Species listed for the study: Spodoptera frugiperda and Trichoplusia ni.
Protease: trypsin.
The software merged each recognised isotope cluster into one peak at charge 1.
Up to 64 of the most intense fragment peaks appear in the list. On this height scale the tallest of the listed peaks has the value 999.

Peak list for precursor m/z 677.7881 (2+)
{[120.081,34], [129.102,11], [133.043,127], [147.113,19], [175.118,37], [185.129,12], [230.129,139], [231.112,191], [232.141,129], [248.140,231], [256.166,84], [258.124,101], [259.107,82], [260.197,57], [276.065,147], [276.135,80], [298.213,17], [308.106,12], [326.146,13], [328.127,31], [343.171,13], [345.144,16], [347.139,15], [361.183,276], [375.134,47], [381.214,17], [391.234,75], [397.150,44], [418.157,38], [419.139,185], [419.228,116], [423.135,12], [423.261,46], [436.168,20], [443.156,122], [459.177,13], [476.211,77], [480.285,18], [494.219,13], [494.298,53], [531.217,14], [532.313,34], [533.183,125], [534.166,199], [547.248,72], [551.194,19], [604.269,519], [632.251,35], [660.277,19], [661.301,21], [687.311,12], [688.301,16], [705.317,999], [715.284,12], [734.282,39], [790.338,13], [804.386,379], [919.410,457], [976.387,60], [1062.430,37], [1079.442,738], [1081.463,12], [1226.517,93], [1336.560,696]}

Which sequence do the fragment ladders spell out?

In neutral form, the 2+ precursor at m/z 677.7881 has a mass of 1353.562 Da.

y series read C-terminus first; origin at water plus a proton (19.018):
y1 175.118: +156.100 = R
y2 232.141: +57.023 = G
y3 361.183: +129.042 = E
y4 476.211: +115.028 = D
y5 547.248: +71.037 = A
y6 604.269: +57.021 = G
y7 705.317: +101.048 = T
y8 804.386: +99.069 = V
y9 919.410: +115.024 = D
y10 1079.442: +160.032 = C(+57.02)
y11 1226.517: +147.075 = F
MH+ exceeds the last y ion by 128.05, corresponding to Q

Start at 1.007 (a proton) and follow the b series from the N-terminus:
b2 276.135: +275.128 = possibly F + Q, or K + M(+15.99) (order not shown)
b3 436.168: +160.033 = C(+57.02)
b4 551.194: +115.026 = D

It matches QFC(cam)DVTGADEGR, which is 1353.562 Da by calculation.

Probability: 0.99
Peak assignments: {"y(1)+": 175.12, "y(2)+": 232.14, "y(3)+": 361.18, "y(4)+": 476.21, "y(5)+": 547.25, "y(6)+": 604.27, "y(7)+": 705.32, "y(8)+": 804.39, "y(9)+": 919.41, "y(10)+": 1079.44, "y(11)+": 1226.52, "b(2)+": 276.14, "b(3)+": 436.17, "b(4)+": 551.19, "y(3)-H2O+": 343.17, "y(7)-H2O+": 687.31, "y(10)-H2O++": 531.22, "b(2)-H2O+": 258.12, "b(2)-NH3+": 259.11, "b(3)-H2O+": 418.16, "b(3)-NH3+": 419.14, "b(4)-H2O+": 533.18, "b(4)-NH3+": 534.17, "b(5)-H2O+": 632.25, "b(6)-NH3+": 734.28, "b(9)-H2O+": 976.39, "a(2)+": 248.14, "int C(cam)D": 276.07, "int FC(cam)": 308.11, "int TGAD": 345.14, "int C(cam)DV": 375.13, "int FC(cam)D": 423.14, "F immonium": 120.08, "C(cam) immonium": 133.04}